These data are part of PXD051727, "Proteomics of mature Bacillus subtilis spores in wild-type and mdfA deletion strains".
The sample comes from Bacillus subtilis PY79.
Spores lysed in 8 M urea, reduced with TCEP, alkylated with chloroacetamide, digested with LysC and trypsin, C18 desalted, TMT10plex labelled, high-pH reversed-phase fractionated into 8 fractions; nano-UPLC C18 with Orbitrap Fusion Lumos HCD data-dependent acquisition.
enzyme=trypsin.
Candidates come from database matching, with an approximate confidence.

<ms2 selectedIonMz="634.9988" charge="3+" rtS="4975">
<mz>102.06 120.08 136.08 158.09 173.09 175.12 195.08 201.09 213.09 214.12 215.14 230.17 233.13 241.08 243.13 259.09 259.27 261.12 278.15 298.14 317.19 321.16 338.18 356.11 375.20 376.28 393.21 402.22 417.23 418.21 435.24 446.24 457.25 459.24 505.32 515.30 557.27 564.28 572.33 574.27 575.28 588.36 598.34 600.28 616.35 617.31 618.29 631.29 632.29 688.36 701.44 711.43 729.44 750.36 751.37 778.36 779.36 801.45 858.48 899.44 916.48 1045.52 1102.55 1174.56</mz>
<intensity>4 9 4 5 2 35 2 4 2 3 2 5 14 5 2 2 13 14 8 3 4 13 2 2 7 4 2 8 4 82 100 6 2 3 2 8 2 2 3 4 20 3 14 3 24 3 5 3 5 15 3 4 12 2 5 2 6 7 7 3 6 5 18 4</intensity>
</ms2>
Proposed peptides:
* [TMT6plex]-GDITIEEDLIEEAAR, probability 99%
Modifications: a TMT 6/10/11-plex tag on the N-terminus; Calculated monoisotopic mass: 1901.9785 Da; Share of listed intensity explained: 38%; Cleavages seen: 12 of 14; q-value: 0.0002; Protein match: Phenylalanine--tRNA ligase beta subunit (pheT, P17922); Location: 461-475; Protein's organism: Bacillus subtilis; Measured neutral mass: 1901.975 Da; Stretches of unproven order: G1-D2
Annotated peaks: 102.06 is imm. E; 158.09 is y1-NH3; 175.12 is y1; 230.17 is intact tag; 317.19 is y3; 402.22 is b2; 446.24 is y4; 515.30 is b3; 557.27 is y5-H2O; 575.28 is y5; 588.36 is a4; 598.34 is b4-H2O; 616.35 is b4; 688.36 is y6; 701.44 is a5; 711.43 is b5-H2O; 729.44 is b5; 801.45 is y7; 858.48 is b6; 916.48 is y8; 1045.52 is y9; 1102.55 is b8; 1174.56 is y10